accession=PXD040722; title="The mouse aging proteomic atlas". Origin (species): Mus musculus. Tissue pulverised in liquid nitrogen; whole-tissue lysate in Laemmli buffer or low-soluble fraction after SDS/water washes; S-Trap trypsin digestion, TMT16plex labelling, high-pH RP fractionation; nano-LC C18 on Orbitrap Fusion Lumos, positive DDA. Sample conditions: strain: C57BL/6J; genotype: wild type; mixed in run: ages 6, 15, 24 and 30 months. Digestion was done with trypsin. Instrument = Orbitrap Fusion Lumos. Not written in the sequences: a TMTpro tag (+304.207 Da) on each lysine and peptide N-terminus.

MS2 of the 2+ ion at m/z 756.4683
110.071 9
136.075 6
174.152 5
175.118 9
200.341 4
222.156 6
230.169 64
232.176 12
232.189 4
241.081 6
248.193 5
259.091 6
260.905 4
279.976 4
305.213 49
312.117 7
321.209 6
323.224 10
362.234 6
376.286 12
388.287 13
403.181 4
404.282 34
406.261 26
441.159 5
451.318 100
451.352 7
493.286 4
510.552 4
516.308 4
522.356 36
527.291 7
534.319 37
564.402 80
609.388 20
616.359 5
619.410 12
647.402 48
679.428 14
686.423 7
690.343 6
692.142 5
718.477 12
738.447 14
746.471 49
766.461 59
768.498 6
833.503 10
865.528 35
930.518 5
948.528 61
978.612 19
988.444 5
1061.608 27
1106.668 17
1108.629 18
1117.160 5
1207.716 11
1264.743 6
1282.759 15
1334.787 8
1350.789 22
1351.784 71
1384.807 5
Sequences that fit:
#1 TQLVSN[+0.9840]LK [near certain]
Elemental formula: C55[13C]14H120N12[15N]4O20
Calculated monoisotopic mass: 1510.9216 Da
Bonds covered: 7 of 7
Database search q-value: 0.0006
Taxon: Mus musculus
Measured neutral mass: 1510.922 Da
Peak labels:
305.213,tag ion
406.261,b1
451.318,y1
516.308,b2-H2O
534.319,b2
564.402,y2
619.410,a3
647.402,b3
679.428,y3
718.477,a4
746.471,b4
766.461,y4
833.503,b5
865.528,y5
930.518,b6-H2O
948.528,b6
978.612,y6
1061.608,b7
1106.668,y7